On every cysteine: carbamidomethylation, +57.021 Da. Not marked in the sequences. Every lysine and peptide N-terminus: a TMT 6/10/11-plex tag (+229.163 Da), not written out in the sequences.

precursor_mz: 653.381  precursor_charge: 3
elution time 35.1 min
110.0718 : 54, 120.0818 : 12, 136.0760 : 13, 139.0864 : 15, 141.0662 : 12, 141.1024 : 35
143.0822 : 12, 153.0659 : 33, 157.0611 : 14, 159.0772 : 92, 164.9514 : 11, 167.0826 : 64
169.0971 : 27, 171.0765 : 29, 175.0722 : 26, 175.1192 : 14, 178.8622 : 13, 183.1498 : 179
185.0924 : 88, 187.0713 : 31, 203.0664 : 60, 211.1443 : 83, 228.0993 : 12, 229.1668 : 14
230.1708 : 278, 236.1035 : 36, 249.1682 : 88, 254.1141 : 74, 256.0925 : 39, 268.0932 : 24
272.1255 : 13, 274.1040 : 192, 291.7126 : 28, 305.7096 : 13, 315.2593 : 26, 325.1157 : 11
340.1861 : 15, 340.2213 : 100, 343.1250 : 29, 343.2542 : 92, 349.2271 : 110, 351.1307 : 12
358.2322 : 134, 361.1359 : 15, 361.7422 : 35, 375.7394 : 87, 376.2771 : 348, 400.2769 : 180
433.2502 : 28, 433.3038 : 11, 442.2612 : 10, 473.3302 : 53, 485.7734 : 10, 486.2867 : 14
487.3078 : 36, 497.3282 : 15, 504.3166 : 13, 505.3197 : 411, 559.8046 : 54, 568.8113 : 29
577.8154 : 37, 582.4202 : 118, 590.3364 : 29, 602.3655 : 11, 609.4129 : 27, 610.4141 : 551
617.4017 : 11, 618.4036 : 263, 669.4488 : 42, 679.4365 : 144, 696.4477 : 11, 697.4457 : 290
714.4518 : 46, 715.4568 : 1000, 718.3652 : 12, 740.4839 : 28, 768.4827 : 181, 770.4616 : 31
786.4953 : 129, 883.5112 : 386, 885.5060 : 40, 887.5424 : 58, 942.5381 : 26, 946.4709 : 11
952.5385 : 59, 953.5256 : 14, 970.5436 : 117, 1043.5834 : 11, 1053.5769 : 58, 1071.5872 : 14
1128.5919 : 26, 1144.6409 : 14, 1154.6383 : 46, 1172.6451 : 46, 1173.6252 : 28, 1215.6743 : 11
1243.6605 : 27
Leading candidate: LGPISADSTTAPLEK
Reliability: 99%
Chemical formula: C81[13C]8H150N18[15N]2O28; Cleavages seen: 14 of 14; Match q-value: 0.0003; From protein: Tenascin-X (TNXB, P22105); Location: 3432-3446; Protein's organism: Homo sapiens; Stretches of unproven order: none
Explained peaks: 715.4568 y4+; 610.4141 b4+; 505.3197 y2+; 883.5112 b7+; 376.2771 y1+; 697.4457 b5+; 230.1708 tag ion; 618.4036 y3+; 274.1040 internal-SAD; 768.4827 b6+; 400.2769 b2+; 183.1498 internal-PI-CO; 679.4365 b5-H2O+; 358.2322 y4++; 786.4953 y5+; 582.4202 a4+; 970.5436 b8+; 349.2271 y4-H2O++; 159.0772 internal-SA; 343.2542 b1+; 211.1443 internal-PI; 203.0664 internal-DS; 952.5385 b8-H2O+; 1053.5769 b9-H2O+; 887.5424 y6+; 1154.6383 b10-H2O+; 1172.6451 b10+; 669.4488 a5+; 256.0925 internal-SAD-H2O; 487.3078 y2-H2O+; 141.1024 internal-AP-CO; 187.0713 internal-AD; 1173.6252 y9-NH3+; 740.4839 a6+; 169.0971 internal-AP; 175.0722 internal-DS-CO; 315.2593 a1+; 361.1359 internal-SADS; 340.1861 internal-PLE; 497.3282 b3+; 486.2867 y7-NH3++; 1071.5872 b9+; 1144.6409 a10+; 141.0662 internal-SA-H2O

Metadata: Taxon: Homo sapiens. Conditions of this sample: run type: fraction series; material: synovial tissue; mixed groups: rheumatoid arthritis pools and osteoarthritis pools; extract: high pH reversed-phase peptide fraction. The protease used was trypsin. The instrument in this experiment was Q Exactive; ions were fragmented by HCD.